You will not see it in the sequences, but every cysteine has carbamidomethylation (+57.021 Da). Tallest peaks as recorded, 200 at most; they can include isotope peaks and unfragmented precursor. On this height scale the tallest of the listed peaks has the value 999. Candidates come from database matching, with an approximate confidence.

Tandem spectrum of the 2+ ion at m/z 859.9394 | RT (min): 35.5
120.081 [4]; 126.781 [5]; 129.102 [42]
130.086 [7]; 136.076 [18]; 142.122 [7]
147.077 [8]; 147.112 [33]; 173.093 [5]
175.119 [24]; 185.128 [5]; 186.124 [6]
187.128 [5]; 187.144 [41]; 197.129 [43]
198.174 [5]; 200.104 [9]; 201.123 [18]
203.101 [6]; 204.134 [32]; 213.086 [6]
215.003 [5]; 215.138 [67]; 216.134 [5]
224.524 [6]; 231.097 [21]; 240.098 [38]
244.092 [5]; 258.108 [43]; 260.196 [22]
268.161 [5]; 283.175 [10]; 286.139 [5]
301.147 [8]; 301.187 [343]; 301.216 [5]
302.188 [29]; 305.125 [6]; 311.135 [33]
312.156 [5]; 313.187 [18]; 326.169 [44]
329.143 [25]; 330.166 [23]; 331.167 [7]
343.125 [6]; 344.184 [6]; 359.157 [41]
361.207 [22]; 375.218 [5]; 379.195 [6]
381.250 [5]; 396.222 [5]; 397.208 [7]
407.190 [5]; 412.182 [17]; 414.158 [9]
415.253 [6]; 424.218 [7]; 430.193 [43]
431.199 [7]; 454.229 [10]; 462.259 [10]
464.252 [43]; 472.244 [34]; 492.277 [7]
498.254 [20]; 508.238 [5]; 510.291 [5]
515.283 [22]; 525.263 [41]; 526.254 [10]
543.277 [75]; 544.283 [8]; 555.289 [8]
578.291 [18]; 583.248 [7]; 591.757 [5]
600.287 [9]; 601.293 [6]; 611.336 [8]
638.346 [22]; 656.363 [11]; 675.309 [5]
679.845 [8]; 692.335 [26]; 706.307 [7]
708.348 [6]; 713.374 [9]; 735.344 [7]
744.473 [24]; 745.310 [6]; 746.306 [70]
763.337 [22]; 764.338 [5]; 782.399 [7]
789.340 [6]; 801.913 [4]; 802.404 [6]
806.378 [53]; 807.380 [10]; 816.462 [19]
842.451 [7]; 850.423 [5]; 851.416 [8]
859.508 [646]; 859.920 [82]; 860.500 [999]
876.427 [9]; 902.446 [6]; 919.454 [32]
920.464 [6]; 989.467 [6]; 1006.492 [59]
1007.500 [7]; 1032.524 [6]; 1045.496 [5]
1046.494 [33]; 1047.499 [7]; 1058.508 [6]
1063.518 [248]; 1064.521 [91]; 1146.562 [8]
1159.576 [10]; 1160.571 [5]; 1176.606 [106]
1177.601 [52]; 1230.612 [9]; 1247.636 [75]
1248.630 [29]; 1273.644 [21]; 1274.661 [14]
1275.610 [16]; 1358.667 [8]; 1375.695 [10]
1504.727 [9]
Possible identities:
- LTEQALGSLNNNYPGK (secure, 99%)
Modifications: none; Elemental formula: C74H119N21O26; Monoisotopic mass: 1717.8635 Da; Precursor error: +0.4 ppm; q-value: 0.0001; Species: Psylliodes chrysocephalus
Peak annotations: y3 = 301.19; y10 = 1063.52; y11 = 1176.61; y10 M+1 = 1064.52; b5 = 543.28; y12 = 1247.64; b2 = 215.14; y9 = 1006.49; y7 = 806.38; y11 M+1 = 1177.60; b3-H2O = 326.17; b2-H2O = 197.13; y4 = 464.25; int. TEQA = 430.19; int. EQ = 258.11; y1-H2O = 129.10; a2 = 187.14; b5-H2O = 525.26; int. TEQ = 359.16; int. EQ-H2O = 240.10; b4 = 472.24; int. EQA-H2O = 311.14; y10-NH3 = 1046.49; y1 = 147.11; y2 = 204.13; y8 = 919.45; y12 M+1 = 1248.63; y3 M+1 = 302.19; y6 = 692.34; int. EQA = 329.14; b6-H2O = 638.35; a5 = 515.28; int. TE = 231.10; immonium Y = 136.08; int. QAL = 313.19; y5 = 578.29; int. SL = 201.12; b6 = 656.36; y3-H2O = 283.18; b4-H2O = 454.23; y13 = 1375.70; b5-NH3 = 526.25; y7 M+1 = 807.38; y11-NH3 = 1159.58; y14 = 1504.73; b7 = 713.37; int. QA = 200.10; y12-NH3 = 1230.61; parent-NH3++ = 851.42; y13-NH3++ = 679.85; y13-NH3 = 1358.67; b5 M+1 = 544.28; y1-NH3 = 130.09; b8-H2O = 782.40; y9 M+1 = 1007.50; int. TEQA M+1 = 431.20; y10-NH3 M+1 = 1047.50; y9-NH3 = 989.47; y7-NH3 = 789.34; y2-H2O = 186.12; y8 M+1 = 920.46; b3 = 344.18; y8-NH3 = 902.45; int. TE-H2O = 213.09; int. TE-CO = 203.10; y6-NH3 = 675.31; y10-H2O = 1045.50; int. AL = 185.13; y11-NH3 M+1 = 1160.57

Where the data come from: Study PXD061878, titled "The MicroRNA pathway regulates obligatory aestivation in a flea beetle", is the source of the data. Derived from Psylliodes chrysocephalus. The proteins were cleaved with trypsin. How were the spectra acquired? On Q Exactive, using HCD.